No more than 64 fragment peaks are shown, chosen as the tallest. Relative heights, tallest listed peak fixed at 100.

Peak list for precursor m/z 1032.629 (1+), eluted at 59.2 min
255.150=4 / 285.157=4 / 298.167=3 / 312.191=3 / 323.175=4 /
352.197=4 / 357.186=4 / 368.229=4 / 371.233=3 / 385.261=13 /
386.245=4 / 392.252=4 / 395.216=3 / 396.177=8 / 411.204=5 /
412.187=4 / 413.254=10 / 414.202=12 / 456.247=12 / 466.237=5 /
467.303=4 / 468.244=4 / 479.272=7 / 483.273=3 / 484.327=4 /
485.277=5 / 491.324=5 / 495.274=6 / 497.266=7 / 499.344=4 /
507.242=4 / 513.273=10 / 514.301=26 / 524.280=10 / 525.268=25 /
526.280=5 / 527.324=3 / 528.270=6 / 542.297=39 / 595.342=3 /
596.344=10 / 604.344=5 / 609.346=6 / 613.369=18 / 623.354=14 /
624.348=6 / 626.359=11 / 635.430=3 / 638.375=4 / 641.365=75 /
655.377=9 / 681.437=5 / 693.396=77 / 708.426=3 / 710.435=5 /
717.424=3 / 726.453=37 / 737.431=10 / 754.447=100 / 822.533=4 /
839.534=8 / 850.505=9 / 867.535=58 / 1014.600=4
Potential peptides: {"KGNLEVLLF": 0.99}
Mods: none; Elemental formula: C49H81N11O13; Share of listed intensity explained: 65%; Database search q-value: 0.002; Measured neutral mass: 1031.622 Da
Interpreted peaks: int GNL = 285.157, a4 = 385.261, y3 = 392.252, b4 = 413.254, int GNLE = 414.202, int NLEV = 456.247, y4 = 491.324, a5 = 514.301, b5-H2O = 524.280, b5-NH3 = 525.268, b5-NH3 iso1 = 526.280, b5 = 542.297, a6 = 613.369, b6-H2O = 623.354, b6-NH3 = 624.348, b6 = 641.365, a7 = 726.453, b7-NH3 = 737.431, b7 = 754.447, a8 = 839.534, b8-NH3 = 850.505, b8 = 867.535, precursor-H2O = 1014.600

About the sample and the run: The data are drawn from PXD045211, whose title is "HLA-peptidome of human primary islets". Sample from Homo sapiens. Conditions of this sample: material: pancreatic islets; clinical group: non-diabetic donor; treatment: none (untreated); extract: HLA class I-bound peptides (W6/32 immunoprecipitation). Peptides analyzed as is, no protease digest. Spectrometer: timsTOF SCP.